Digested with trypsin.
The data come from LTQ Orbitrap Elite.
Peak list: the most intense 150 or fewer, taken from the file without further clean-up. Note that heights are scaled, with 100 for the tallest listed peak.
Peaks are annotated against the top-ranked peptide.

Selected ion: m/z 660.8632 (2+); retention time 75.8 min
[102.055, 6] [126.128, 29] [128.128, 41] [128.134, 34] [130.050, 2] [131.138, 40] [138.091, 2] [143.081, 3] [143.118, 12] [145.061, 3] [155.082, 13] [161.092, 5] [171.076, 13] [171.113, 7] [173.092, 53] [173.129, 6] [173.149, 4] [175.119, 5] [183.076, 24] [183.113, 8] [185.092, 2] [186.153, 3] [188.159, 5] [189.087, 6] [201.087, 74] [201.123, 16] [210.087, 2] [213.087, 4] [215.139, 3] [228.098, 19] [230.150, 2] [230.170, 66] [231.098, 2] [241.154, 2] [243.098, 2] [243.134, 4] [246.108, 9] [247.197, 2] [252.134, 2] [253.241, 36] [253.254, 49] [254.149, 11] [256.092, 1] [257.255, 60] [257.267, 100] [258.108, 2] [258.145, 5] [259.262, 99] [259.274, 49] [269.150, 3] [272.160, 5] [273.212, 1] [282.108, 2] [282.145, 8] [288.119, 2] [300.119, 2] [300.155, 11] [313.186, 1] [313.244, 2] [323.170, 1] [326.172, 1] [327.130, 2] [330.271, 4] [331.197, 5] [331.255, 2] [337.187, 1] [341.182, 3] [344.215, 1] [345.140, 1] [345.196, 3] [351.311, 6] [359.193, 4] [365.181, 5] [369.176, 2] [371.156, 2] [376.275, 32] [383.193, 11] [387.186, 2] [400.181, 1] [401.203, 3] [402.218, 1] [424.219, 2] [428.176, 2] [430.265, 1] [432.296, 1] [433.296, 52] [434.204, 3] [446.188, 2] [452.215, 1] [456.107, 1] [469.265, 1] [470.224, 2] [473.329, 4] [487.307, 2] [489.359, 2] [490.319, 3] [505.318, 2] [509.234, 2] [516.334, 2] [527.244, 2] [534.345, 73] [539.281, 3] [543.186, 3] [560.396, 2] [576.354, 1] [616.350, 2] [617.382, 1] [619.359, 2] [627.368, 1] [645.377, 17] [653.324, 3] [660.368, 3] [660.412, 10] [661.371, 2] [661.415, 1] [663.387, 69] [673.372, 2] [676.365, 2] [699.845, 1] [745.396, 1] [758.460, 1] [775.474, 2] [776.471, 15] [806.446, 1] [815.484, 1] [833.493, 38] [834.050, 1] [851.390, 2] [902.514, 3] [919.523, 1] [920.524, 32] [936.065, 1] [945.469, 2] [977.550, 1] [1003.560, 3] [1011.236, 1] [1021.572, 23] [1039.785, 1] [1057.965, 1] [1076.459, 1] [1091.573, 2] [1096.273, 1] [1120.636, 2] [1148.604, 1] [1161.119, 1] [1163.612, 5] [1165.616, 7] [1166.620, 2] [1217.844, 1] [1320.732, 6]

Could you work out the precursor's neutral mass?
Computed: 1319.712 Da. Method: (m/z − 1.00728) × 2.

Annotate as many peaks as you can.
m/z 376.275: y1 +K[TMT6plex]
m/z 433.296: y2 +G
m/z 534.345: y3 +T
m/z 663.387: y4 +E
m/z 776.471: y5 +L
m/z 833.493: y6 +G
m/z 920.524: y7 +S
m/z 1021.572: y8 +T
m/z 1120.636: y9 +V
m/z 201.087: b2 +EA
m/z 300.155: b3 +V
m/z 401.203: b4 +T
m/z 516.334: y3-18
m/z 645.377: y4-18
m/z 758.460: y5-18
m/z 815.484: y6-18
m/z 902.514: y7-18
m/z 1003.560: y8-18
m/z 183.076: b2-18
m/z 282.145: b3-18
m/z 383.193: b4-18
m/z 470.224: b5-18
m/z 527.244: b6-18
m/z 102.055: a1
m/z 173.092: a2
m/z 272.160: a3
m/z 143.118: internal AV-28
m/z 145.061: internal SG
m/z 161.092: internal TS-28
m/z 171.076: internal TS-18
m/z 171.113: internal AV
m/z 173.129: internal VT-28
m/z 183.113: internal VT-18
m/z 189.087: internal TS
m/z 201.123: internal VT
m/z 213.087: internal ET-18
m/z 215.139: internal LE-28
m/z 228.098: internal TSG-18
m/z 231.098: internal ET
m/z 243.134: internal LE
m/z 246.108: internal TSG
m/z 258.145: internal SGL
m/z 288.119: internal ETG
m/z 359.193: internal AVTS
m/z 387.186: internal SGLE
m/z 230.170: intact tag
m/z 126.128: reporter
m/z 128.128: reporter
m/z 128.134: reporter
m/z 131.138: reporter

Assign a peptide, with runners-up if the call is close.
EAVTSGLETGK[TMT6plex] - almost certain